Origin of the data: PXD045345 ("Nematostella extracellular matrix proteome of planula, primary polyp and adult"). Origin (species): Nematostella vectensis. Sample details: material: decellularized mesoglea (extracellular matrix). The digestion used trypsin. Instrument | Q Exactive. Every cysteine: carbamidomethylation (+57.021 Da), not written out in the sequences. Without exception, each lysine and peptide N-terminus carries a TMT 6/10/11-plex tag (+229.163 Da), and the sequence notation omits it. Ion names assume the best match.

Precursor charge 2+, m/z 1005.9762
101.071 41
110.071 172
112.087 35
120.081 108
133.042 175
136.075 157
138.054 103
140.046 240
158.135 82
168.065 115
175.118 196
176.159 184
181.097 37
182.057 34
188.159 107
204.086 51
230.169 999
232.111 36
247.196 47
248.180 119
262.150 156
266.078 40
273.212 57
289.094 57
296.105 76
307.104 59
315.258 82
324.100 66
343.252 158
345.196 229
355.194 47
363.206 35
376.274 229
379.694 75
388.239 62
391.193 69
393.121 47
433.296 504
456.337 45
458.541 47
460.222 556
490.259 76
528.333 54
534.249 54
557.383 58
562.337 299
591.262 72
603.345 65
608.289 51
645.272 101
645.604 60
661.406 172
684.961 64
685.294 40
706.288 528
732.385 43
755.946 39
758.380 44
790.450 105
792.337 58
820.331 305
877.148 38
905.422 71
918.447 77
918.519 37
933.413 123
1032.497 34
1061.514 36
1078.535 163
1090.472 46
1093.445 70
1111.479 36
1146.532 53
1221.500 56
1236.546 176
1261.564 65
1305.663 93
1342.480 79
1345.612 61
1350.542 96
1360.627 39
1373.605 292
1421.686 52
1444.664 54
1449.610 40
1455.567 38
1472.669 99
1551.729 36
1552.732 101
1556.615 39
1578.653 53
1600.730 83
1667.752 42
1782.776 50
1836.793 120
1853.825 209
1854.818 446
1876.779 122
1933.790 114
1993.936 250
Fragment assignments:
ion	m/z
imm(Q)	101.071
imm(C(cam))	133.042
tag ion	230.169
b1+	345.196
y1+	376.274
y2+	433.296
b2+	460.222
y3+	562.337
b3+	591.262
y4+	661.406
b4+	706.288
y5+	790.450
a5+	792.337
b5+	820.331
a6+	905.422
b6+	933.413
y7-NH3+	1061.514
y7+	1078.535
b7+	1093.445
b8+	1221.500
y9+	1305.663
b9+	1350.542
b10+	1449.610
y11+	1551.729
b11+	1578.653
Best match: DDMDNICQEVEGK
Assignment confidence: 0.99
Theoretical neutral mass: 2009.9440 Da; Share of listed intensity explained: 44%; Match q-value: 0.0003; Source protein: Uncharacterized protein (NEMVEDRAFT_v1g226879, A7S667); Species: Nematostella vectensis; Neutral mass: 2009.938 Da